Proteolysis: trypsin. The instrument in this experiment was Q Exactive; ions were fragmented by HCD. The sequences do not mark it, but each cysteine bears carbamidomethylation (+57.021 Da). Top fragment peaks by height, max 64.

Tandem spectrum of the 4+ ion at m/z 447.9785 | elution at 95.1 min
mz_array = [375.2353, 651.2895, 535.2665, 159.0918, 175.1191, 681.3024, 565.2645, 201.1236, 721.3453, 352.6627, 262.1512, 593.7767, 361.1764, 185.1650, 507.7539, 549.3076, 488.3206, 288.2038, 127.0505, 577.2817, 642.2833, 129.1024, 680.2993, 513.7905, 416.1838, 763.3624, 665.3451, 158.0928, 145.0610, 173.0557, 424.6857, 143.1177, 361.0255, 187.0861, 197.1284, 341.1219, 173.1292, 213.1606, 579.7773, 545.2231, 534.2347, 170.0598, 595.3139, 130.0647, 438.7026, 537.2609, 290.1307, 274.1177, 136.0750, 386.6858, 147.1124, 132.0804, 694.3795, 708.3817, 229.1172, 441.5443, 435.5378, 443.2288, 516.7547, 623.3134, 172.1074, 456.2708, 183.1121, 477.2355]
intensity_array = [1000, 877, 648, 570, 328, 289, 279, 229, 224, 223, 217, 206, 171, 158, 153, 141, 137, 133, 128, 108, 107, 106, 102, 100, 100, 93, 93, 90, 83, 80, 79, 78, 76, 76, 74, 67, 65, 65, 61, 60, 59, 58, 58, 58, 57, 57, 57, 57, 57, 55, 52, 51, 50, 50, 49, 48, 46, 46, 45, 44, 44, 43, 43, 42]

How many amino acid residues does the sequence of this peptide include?
A total of 16 residues.

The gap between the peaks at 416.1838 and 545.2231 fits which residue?
Spacing 129.0393 -> glutamate (E), residue mass 129.0426.

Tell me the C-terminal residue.
That is arginine (R).

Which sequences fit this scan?
* RGSDEARLEN[Deamidated]GDISLR: 99%

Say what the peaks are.
y3 at 375.2353; b12^2 at 651.2895; y1 at 175.1191; b10^2 at 565.2645; b11^2 at 593.7767; b9^2 at 507.7539; y4 at 488.3206; y2 at 288.2038; b12-H2O^2 at 642.2833; b4 at 416.1838; y1-NH3 at 158.0928; b5 at 545.2231; b7^2 at 386.6858; b8^2 at 443.2288

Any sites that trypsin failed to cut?
2: after R1 and R7.